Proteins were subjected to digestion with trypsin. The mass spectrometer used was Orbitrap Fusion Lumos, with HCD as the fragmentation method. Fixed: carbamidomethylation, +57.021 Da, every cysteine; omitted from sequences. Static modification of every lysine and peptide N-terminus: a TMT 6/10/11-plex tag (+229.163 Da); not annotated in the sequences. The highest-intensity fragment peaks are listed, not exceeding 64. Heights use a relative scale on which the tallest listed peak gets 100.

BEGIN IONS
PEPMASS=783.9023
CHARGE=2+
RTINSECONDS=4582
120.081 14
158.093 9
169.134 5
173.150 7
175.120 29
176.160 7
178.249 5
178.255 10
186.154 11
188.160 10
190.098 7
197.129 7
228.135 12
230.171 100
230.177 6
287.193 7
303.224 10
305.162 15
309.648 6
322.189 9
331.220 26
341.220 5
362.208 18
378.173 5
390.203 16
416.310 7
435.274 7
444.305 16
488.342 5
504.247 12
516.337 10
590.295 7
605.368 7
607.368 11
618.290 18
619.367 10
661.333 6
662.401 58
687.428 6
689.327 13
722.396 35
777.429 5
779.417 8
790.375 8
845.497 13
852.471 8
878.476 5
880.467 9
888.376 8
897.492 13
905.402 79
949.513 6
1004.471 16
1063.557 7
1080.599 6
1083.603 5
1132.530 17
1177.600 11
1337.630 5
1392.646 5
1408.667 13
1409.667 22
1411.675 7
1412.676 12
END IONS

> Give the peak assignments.
y1 +R 175.12; y2 +F 322.19; y3 +I 435.27; y5 +VQ 662.40; y6 +D 777.43; y7 +T 878.48; y8 +A 949.51; y9 +N 1063.56; y10 +N 1177.60; b1 +C 390.20; b2 +N 504.25; b3 +N 618.29; b4 +A 689.33; b5 +T 790.38; b6 +D 905.40; b7 +V 1004.47; b8 +Q 1132.53; y1-NH3 158.09; y2-NH3 305.16; b6-NH3 888.38; a1 362.21; a3 590.30; a4 661.33; internal-VQ 228.14; internal-VQI 341.22; imm F 120.08; whole tag 230.17

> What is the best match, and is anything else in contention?
CNNATDVQIFR
Certainty: very strong, 99%